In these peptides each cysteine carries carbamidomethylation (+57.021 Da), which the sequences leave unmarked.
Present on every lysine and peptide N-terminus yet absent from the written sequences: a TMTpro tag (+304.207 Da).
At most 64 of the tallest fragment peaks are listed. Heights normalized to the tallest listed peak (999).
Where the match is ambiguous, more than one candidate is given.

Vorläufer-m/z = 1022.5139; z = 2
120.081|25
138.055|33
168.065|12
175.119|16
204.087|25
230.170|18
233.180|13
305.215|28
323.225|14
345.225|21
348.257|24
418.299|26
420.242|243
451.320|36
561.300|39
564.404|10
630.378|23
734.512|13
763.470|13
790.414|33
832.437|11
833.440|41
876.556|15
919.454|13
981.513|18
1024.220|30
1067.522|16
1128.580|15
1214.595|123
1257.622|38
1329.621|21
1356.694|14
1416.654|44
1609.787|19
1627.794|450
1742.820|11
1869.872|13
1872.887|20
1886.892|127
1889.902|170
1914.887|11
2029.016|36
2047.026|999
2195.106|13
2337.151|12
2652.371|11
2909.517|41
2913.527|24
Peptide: DPLSDFFEVESELGR
Conf.: 0.90
Formula: C85[13C]7H139N19[15N]2O31
Theoretical neutral mass: 2043.0121 Da
Precursor error: +0.5 ppm
Matched intensity: 13%
Observed mass: 2043.013 Da
Assignments: y1 (175.119); y3 (345.225); y5 (561.300); b1 (420.242); b3 (630.378); b5 (832.437); imm. F (120.081); cleaved tag (305.215)

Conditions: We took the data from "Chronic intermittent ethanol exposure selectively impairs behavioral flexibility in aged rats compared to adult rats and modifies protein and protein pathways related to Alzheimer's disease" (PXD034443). Sample: Rattus norvegicus. Sample details: material: hippocampus; time: aged (70 weeks old at start); tmt mix: ethanol gavage and water gavage rats; fraction: 16. The protease used was trypsin. Instrument = Q Exactive HF.